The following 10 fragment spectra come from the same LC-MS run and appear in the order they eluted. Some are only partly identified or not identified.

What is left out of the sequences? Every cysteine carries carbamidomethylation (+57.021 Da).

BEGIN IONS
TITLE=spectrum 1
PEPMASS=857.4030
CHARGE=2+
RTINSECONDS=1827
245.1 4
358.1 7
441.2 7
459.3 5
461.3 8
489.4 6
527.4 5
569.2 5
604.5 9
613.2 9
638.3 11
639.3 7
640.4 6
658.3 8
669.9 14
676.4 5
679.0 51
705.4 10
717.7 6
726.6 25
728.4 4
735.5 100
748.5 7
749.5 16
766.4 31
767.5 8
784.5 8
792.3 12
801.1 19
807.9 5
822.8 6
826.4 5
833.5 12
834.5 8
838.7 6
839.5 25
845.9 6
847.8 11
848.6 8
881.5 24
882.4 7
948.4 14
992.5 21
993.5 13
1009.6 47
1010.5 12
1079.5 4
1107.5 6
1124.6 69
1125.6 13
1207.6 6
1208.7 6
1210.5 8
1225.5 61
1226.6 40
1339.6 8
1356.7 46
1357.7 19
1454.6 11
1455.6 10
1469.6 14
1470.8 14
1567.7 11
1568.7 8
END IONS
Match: IMIMTDQDQD(-h2o)GSHIK 55% or IMIMTDQDQDGS(-h2o)HIK 30% or other 15%
The site of the modification is ambiguous.
Matched peaks (best match):
| m/z | ion |
|---|---|
| 245.1 | b2 |
| 358.1 | b3 |
| 441.2 | y8^2 |
| 461.3 | a4 |
| 489.4 | b4 |
| 604.5 | y11-H2O^2 |
| 613.2 | y11^2 |
| 638.3 | y6 |
| 669.9 | y12-H2O^2 |
| 679.0 | y12^2 |
| 705.4 | b6 |
| 726.6 | y13-H2O^2 |
| 735.5 | y13^2 |
| 748.5 | y7-H2O |
| 749.5 | y7-NH3 |
| 766.4 | y7 |
| 767.5 | y7+i |
| 784.5 | b14^2 |
| 801.1 | y14^2 |
| 833.5 | b7 |
| 834.5 | b7+i |
| 881.5 | y8 |
| 882.4 | y8+i |
| 948.4 | b8 |
| 992.5 | y9-NH3 |
| 993.5 | y9-NH3+i |
| 1009.6 | y9 |
| 1010.5 | y9+i |
| 1107.5 | y10-NH3 |
| 1124.6 | y10 |
| 1125.6 | y10+i |
| 1207.6 | y11-H2O |
| 1208.7 | y11-NH3 |
| 1225.5 | y11 |
| 1226.6 | y11+i |
| 1339.6 | y12-NH3 |
| 1356.7 | y12 |
| 1357.7 | y12+i |
| 1454.6 | b13 |
| 1455.6 | b13+i |
| 1469.6 | y13 |
| 1470.8 | y13+i |
| 1567.7 | b14 |
| 1568.7 | b14+i |

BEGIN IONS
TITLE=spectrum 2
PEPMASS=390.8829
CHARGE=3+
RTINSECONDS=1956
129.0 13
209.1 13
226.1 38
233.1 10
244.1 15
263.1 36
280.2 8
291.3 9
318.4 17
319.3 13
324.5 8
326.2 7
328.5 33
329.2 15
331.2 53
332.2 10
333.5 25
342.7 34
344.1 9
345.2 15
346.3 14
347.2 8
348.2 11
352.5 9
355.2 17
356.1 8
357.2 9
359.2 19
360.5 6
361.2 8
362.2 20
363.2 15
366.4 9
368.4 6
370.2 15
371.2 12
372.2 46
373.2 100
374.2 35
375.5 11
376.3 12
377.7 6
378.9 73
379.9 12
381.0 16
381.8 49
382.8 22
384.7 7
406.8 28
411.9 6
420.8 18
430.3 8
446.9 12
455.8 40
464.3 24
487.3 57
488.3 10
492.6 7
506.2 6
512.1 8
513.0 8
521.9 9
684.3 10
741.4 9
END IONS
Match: DKLD(-h2o)ETGVALK 35% or D(-h2o)KLDETGVALK 30% or DKLDET(-h2o)GVALK 15% or DKLDE(-h2o)TGVALK 10%
The site of the modification is ambiguous.
Species: Homo sapiens
Matched peaks (best match):
| m/z | ion |
|---|---|
| 129.0 | y1-H2O |
| 226.1 | b2-H2O |
| 244.1 | b2 or y5^2 |
| 329.2 | a3 |
| 331.2 | y3 |
| 342.7 | b6^2 |
| 357.2 | b3 |
| 359.2 | y7^2 |
| 411.9 | b8-H2O^2 |
| 420.8 | b8^2 |
| 430.3 | y4 |
| 464.3 | y9^2 |
| 487.3 | y5 |
| 488.3 | y5+i |
| 684.3 | b6 |
| 741.4 | b7 |

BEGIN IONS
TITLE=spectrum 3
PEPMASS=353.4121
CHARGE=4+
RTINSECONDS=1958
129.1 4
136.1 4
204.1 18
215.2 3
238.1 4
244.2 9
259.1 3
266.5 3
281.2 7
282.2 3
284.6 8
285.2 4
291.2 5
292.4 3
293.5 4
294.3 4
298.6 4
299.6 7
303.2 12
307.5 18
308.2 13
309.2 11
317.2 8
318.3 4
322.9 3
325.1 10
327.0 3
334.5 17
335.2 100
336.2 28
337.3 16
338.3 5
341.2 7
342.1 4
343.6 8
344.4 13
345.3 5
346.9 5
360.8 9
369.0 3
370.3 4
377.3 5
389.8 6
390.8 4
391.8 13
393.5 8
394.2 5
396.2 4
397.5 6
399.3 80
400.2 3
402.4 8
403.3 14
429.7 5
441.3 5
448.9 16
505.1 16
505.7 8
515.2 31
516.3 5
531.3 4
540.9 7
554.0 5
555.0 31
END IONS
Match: HVDYVVDQVVGK and an iron(III) ion in place of three protons (+52.911 Da), position not fixed by the fragments 90%
Species: Homo sapiens
Matched peaks:
| m/z | ion |
|---|---|
| 136.1 | Y immonium |
| 204.1 | y2 |
| 303.2 | y3 |
| 399.3 | y7^2 |
| 402.4 | y4 |
| 448.9 | y8^2 |
| 505.1 | b8^2 |
| 515.2 | b4 |
| 516.3 | b4+i |
| 555.0 | b9^2 |

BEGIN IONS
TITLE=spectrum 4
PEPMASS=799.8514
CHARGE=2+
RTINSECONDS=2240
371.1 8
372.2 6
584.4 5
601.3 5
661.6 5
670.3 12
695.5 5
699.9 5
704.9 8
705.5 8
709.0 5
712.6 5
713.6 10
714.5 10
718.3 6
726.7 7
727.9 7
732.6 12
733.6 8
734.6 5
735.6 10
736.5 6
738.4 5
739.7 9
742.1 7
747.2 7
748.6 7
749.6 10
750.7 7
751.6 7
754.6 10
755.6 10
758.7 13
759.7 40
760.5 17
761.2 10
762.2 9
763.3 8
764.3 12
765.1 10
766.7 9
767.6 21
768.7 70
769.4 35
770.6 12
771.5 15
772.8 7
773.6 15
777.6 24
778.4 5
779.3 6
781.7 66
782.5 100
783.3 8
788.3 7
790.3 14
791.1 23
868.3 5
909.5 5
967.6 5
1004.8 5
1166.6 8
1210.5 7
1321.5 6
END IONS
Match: QIM(ox)ENAEINNIIK with an iron(III) ion in place of three protons (+52.911 Da) (unlocalised) 40% or other 60%
Matched peaks:
| m/z | ion |
|---|---|
| 371.1 | b3-H2O |
| 584.4 | y5-NH3 |
| 601.3 | y5 |
| 791.1 | precursor-H2O^2 |
| 868.3 | b7-NH3 |
| 1210.5 | y10 |
| 1321.5 | b11-H2O |

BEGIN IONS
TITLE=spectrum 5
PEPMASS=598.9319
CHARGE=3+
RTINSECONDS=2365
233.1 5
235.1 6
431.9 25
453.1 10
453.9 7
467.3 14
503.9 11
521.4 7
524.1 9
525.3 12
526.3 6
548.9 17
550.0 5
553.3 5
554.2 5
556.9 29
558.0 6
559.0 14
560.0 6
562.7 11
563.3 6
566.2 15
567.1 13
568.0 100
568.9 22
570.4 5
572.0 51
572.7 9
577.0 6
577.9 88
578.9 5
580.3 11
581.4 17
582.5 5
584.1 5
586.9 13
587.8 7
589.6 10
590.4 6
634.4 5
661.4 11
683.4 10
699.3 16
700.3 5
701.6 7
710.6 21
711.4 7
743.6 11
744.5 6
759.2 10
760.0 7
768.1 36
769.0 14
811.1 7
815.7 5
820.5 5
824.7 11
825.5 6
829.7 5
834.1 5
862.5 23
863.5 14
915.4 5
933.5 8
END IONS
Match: M(ox)LDGLDPHPMLPNYK, carrying a calcium ion in place of two protons (+37.947 Da) at an undetermined site 90%
Species: Homo sapiens
Matched peaks:
| m/z | ion |
|---|---|
| 233.1 | a2 |
| 431.9 | y7^2 |
| 467.3 | b8^2 |
| 521.4 | y4 |
| 548.9 | y9^2 |
| 581.4 | b10^2 |
| 634.4 | y5 |
| 699.3 | b6 |
| 700.3 | b6+i |
| 710.6 | y12^2 |
| 743.6 | b13^2 |
| 768.1 | y13^2 |
| 824.7 | y14^2 or b14^2 |
| 862.5 | y7 |
| 863.5 | y7+i |
| 933.5 | b8 |

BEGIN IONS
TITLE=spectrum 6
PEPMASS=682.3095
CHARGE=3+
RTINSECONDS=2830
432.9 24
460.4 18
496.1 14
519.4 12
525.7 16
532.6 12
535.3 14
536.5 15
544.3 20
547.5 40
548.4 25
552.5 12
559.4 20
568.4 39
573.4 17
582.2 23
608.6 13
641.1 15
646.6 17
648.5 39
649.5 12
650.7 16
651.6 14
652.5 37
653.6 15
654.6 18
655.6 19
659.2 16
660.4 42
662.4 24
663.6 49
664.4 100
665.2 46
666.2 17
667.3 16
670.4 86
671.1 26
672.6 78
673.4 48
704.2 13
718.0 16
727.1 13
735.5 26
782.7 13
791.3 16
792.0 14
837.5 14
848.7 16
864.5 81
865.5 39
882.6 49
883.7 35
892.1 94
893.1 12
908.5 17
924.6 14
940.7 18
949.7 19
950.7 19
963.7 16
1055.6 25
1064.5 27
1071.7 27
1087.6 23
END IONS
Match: FDSNEEDSAS(-h2o)VFSPSFGLK 50% or FDSNEEDS(-h2o)ASVFSPSFGLK 15% or FDSNEED(-h2o)SASVFSPSFGLK 10% or FDSNEE(-h2o)DSASVFSPSFGLK 5% or other 20%
The site of the modification is ambiguous.
Matched peaks (best match):
| m/z | ion |
|---|---|
| 648.5 | y6 |
| 649.5 | y6+i |
| 662.4 | y13^2 |
| 727.1 | y14^2 |
| 735.5 | y7 |
| 837.5 | b7 |
| 848.7 | y16^2 |
| 882.6 | y8 |
| 883.7 | y8+i |
| 892.1 | y17^2 |
| 924.6 | b8 |
| 949.7 | y18^2 |
| 1064.5 | b10 |

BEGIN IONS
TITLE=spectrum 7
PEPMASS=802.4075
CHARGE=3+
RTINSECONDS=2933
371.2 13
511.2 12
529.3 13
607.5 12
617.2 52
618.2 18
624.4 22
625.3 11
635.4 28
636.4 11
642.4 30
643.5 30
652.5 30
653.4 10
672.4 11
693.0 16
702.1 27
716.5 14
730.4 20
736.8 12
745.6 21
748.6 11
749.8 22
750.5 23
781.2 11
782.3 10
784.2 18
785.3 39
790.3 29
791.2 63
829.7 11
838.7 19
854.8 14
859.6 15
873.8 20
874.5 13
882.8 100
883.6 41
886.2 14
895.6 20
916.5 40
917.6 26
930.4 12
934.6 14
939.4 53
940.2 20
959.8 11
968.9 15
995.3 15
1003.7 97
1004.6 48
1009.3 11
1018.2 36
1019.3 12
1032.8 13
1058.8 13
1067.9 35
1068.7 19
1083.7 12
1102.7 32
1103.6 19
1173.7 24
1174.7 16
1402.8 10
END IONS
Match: none found

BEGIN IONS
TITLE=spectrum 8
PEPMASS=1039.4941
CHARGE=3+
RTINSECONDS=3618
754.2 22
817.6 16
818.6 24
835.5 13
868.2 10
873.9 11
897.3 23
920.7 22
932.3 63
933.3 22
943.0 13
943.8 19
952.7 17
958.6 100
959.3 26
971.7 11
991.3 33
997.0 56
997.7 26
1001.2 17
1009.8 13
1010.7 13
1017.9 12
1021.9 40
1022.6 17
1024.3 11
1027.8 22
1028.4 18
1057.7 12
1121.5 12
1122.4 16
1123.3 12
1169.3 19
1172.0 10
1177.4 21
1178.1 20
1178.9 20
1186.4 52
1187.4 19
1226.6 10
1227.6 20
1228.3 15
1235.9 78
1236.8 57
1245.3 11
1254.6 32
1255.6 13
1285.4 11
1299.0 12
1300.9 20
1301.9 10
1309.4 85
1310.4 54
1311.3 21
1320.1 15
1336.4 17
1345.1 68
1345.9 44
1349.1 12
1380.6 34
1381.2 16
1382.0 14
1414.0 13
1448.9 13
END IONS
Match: EDLAAFVEELDKVESQEREDVLAGMSGK + a sodium ion in place of a proton (+21.982 Da) (site open) 90%
Species: Homo sapiens
Matched peaks:
| m/z | ion |
|---|---|
| 754.2 | y14^2 |
| 818.6 | y15^2 |
| 868.2 | y16^2 |
| 932.3 | y17^2 |
| 1121.5 | y20^2 or b10-H2O |
| 1178.1 | b20^2 |
| 1186.4 | y21^2 |
| 1227.6 | b21^2 |
| 1235.9 | y22^2 |
| 1254.6 | b11 |
| 1255.6 | b11+i |
| 1309.4 | y23^2 |
| 1345.1 | y24^2 |
| 1380.6 | y25^2 |

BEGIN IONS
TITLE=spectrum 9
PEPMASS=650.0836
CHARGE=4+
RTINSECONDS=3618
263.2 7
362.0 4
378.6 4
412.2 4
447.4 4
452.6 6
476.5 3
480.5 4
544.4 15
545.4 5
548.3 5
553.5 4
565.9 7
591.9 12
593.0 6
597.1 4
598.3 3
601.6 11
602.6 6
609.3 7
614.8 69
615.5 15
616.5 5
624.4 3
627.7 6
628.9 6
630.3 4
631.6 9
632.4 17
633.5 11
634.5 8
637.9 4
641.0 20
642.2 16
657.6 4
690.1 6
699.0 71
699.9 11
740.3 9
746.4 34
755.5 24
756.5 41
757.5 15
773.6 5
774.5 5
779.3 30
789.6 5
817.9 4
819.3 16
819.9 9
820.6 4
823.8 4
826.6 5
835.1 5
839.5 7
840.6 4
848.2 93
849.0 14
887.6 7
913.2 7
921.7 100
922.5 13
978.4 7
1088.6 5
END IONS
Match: VYVPALIFGQLLTSSNYDD(-h2o)DEKK 25% or VYVPALIFGQLLTSSNYDDD(-h2o)EKK 25% or VYVPALIFGQLLTSSNYD(-h2o)DDEKK 15% or VYVPALIFGQLLTSSNYDDDE(-h2o)KK 15% or other 20%
The site of the modification is ambiguous.
Matched peaks (best match):
| m/z | ion |
|---|---|
| 263.2 | b2 |
| 591.9 | y10^2 |
| 598.3 | y5-H2O |
| 601.6 | b11^2 |
| 614.8 | y16^3 |
| 699.0 | y12^2 |
| 746.4 | y20^3 or y13-H2O^2 |
| 755.5 | y13^2 |
| 756.5 | b7 |
| 757.5 | b7+i |
| 779.3 | y21^3 |
| 819.3 | y14^2 |
| 848.2 | y15^2 |
| 921.7 | y16^2 |
| 1088.6 | b10 |

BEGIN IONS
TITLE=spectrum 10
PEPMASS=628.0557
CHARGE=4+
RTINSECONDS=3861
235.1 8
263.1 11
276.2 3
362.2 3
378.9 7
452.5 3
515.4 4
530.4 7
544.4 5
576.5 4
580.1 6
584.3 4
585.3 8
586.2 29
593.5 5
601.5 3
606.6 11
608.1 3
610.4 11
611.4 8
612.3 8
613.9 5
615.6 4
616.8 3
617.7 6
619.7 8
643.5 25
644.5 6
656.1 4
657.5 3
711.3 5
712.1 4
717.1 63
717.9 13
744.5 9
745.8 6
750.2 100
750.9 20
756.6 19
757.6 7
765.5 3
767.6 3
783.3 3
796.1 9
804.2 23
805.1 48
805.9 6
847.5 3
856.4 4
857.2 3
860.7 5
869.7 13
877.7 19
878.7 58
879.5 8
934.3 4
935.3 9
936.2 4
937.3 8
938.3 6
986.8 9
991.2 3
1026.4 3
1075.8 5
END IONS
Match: VYVPALIFGQLLTSSNYDDDEK with a sodium ion in place of a proton (+21.982 Da) (unlocalised) 40% or other 60%
Matched peaks:
| m/z | ion |
|---|---|
| 235.1 | a2 |
| 263.1 | b2 |
| 276.2 | y2 |
| 362.2 | b3 |
| 530.4 | b5 |
| 601.5 | b11^2 |
| 643.5 | b6 or y5 |
| 756.6 | b7 |
| 757.6 | b7+i |
| 804.2 | y14^2 |
| 877.7 | y15^2 |

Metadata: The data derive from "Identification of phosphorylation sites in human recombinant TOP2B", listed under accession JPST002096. The biological source of the sample is Homo sapiens. Sample conditions: strain: HEK293 (protein source); material: recombinant deubiquitinated TOP2B protein, gel band; method: nano C18 LC-MS/MS, LTQ-Orbitrap Velos Pro, CID top-10. Proteolytic enzyme: trypsin. Frag. method: CID. Expect fragment mass errors of up to 0.5 m/z.